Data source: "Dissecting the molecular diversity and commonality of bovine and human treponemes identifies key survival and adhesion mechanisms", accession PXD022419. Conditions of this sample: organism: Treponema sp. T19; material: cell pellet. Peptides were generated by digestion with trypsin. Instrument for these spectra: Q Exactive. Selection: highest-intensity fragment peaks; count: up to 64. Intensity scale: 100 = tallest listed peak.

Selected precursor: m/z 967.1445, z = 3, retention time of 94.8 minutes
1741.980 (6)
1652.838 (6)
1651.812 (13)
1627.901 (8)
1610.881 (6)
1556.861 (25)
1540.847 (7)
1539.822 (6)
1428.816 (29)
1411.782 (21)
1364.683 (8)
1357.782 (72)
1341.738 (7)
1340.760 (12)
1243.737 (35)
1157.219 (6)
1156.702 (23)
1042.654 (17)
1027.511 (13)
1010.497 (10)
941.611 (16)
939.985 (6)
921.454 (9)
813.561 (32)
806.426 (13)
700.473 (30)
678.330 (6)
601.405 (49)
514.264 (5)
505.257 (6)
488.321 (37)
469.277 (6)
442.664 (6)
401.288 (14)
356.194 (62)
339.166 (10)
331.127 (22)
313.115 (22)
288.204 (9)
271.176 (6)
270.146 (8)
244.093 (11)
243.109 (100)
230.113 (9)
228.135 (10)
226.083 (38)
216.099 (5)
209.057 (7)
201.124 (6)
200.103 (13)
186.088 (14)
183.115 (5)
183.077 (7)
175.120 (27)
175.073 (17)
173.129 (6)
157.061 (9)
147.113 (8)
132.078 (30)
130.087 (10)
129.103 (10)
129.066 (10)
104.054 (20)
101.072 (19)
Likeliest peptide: SSSSIEEM[Oxidation]VANIASITQTIDKTDDSIK
Confidence: 60%
Alternatives: nothing close
Measured neutral mass: 2898.412 Da
Labelled peaks:
1741.980 (6) "none"
1652.838 (6) "none"
1651.812 (13) "none"
1627.901 (8) "none"
1610.881 (6) "none"
1556.861 (25) "none"
1540.847 (7) "none"
1539.822 (6) "none"
1428.816 (29) "none"
1411.782 (21) "none"
1364.683 (8) "y12"
1357.782 (72) "none"
1341.738 (7) "none"
1340.760 (12) "none"
1243.737 (35) "none"
1157.219 (6) "none"
1156.702 (23) "none"
1042.654 (17) "none"
1027.511 (13) "none"
1010.497 (10) "none"
941.611 (16) "none"
939.985 (6) "none"
921.454 (9) "y8"
813.561 (32) "none"
806.426 (13) "y7"
700.473 (30) "none"
678.330 (6) "y6"
601.405 (49) "none"
514.264 (5) "none"
505.257 (6) "none"
488.321 (37) "none"
469.277 (6) "none"
442.664 (6) "none"
401.288 (14) "none"
356.194 (62) "none"
339.166 (10) "none"
331.127 (22) "b4-H2O"
313.115 (22) "none"
288.204 (9) "none"
271.176 (6) "none"
270.146 (8) "none"
244.093 (11) "b3-H2O"
243.109 (100) "none"
230.113 (9) "none"
228.135 (10) "none"
226.083 (38) "none"
216.099 (5) "none"
209.057 (7) "none"
201.124 (6) "none"
200.103 (13) "none"
186.088 (14) "none"
183.115 (5) "none"
183.077 (7) "none"
175.120 (27) "none"
175.073 (17) "b2"
173.129 (6) "none"
157.061 (9) "b2-H2O"
147.113 (8) "y1"
132.078 (30) "none"
130.087 (10) "y1-NH3"
129.103 (10) "y1-H2O"
129.066 (10) "none"
104.054 (20) "immonium M"
101.072 (19) "immonium Q"
Looks chimeric with: NQILNQSGTAMLAQANSNTQLVLSLLR (3+, m/z 966.86): y1 175.12, b2 243.11, y2 288.20, b3 356.19, y3 401.29, b4 469.28, y4 488.32, y5 601.41, y6 700.47, y7 813.56, y8 941.61, b10 1027.51, y10 1156.70, y11 1243.74, y12 1357.78, y13 1428.82